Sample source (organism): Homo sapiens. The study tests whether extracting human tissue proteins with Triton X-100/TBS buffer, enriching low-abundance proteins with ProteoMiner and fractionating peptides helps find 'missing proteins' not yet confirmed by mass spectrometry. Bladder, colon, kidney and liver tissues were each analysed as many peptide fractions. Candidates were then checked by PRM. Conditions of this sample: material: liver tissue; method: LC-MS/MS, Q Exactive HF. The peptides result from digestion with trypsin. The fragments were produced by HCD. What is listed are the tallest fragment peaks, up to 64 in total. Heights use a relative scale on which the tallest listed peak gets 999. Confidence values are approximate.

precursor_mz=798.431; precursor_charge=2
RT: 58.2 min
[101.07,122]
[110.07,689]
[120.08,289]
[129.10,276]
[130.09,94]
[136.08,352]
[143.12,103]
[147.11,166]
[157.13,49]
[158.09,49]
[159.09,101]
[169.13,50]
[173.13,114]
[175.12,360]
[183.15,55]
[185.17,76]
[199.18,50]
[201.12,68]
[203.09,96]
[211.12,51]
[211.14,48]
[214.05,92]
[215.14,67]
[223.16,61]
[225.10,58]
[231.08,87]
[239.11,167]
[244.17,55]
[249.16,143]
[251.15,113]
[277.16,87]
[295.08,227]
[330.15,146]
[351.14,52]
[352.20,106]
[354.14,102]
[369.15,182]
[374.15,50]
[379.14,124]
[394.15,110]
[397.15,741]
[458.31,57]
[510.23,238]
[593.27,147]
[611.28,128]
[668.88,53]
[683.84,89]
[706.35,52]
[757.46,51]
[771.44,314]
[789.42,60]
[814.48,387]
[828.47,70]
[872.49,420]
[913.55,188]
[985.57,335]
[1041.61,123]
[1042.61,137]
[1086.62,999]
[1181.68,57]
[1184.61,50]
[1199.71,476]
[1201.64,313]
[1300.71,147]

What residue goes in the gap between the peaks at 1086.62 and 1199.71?
The gap equals 113.09 and corresponds to leucine or isoleucine (L/I), which has a residue mass of 113.08.

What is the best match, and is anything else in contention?
(+43.01)-DTHLTITPTVLGER
ID confidence: good
Runners-up: none

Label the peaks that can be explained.
1086.62 [y10], 397.15 [b3], 110.07 [H immonium], 1199.71 [y11], 872.49 [y8], 175.12 [y1], 985.57 [y9], 771.44 [y7], 510.23 [b4], 369.15 [a3], 239.11 [internal TH], 593.27 [b5-H2O], 611.28 [b5], 379.14 [b3-H2O], 173.13 [internal TV-CO], 251.15 [internal HL], 352.20 [internal THL], 201.12 [internal TV], 215.14 [internal LT], 223.16 [internal HL-CO], 789.42 [parent-H2O++], 1181.68 [y11-H2O], 668.88 [y12++], 706.35 [b6-H2O], 211.12 [internal TH-CO], 158.09 [y1-NH3]

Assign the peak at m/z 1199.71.
You are looking at y11 at m/z 1199.71, which corresponds to the last 11 residues (LTITPTVLGER), charge 1+.